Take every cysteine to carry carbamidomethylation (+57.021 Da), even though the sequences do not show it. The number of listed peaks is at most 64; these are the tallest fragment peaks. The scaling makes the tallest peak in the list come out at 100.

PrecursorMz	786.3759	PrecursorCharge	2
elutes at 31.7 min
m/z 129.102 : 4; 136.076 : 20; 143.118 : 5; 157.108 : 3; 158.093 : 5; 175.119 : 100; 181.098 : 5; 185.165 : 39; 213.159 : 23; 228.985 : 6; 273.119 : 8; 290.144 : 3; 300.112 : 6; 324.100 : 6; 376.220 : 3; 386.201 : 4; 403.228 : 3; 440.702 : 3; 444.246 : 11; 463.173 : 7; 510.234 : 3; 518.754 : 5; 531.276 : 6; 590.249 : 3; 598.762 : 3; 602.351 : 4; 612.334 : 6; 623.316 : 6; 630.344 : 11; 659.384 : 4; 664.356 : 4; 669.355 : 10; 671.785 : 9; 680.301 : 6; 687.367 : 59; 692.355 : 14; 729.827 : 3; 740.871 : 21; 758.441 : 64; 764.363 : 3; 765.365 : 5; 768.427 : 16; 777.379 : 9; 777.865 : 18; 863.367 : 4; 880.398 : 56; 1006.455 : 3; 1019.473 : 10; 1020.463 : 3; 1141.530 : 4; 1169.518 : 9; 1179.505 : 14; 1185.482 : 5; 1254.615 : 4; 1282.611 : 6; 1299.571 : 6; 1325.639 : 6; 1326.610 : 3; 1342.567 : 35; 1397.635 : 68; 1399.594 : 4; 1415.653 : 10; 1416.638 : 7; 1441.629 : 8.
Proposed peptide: IVYCRPCGYLDR (0.99)
PTMs: only the fixed ones
Elemental formula: C68H106N20O19S2
Monoisotopic mass: 1570.7385 Da
Precursor error: -0.8 ppm
Matched intensity: 64%
Order taken from the database: P6-C7
Peak annotations: 136.076 [imm Y]; 157.108 [y1-18]; 158.093 [y1-17]; 175.119 [y1]; 185.165 [a2]; 213.159 [b2]; 273.119 [y2-17]; 290.144 [y2]; 324.100 [int(YC)]; 376.220 [b3]; 386.201 [y3-17]; 403.228 [y3]; 440.702 [y7^2]; 510.234 [y8-17^2]; 518.754 [y8^2]; 590.249 [y9-17^2]; 598.762 [y9^2]; 623.316 [y5]; 664.356 [a5]; 671.785 [y10-17^2]; 680.301 [y10^2]; 692.355 [b5]; 729.827 [y11^2]; 777.379 [p-18^2]; 777.865 [p-17^2]; 863.367 [y7-17]; 880.398 [y7]; 1006.455 [b8]; 1019.473 [y8-17]; 1141.530 [a9]; 1169.518 [b9]; 1179.505 [y9-17]; 1254.615 [a10]; 1282.611 [b10]; 1342.567 [y10-17]; 1397.635 [b11]; 1441.629 [y11-17]

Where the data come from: Recorded for this sample: organism: Metallosphaera javensis; material: whole cells; treatment: none (host monoculture). Digestion protease: trypsin. For these measurements the instrument was Orbitrap Exploris 480 and fragmentation was done by HCD.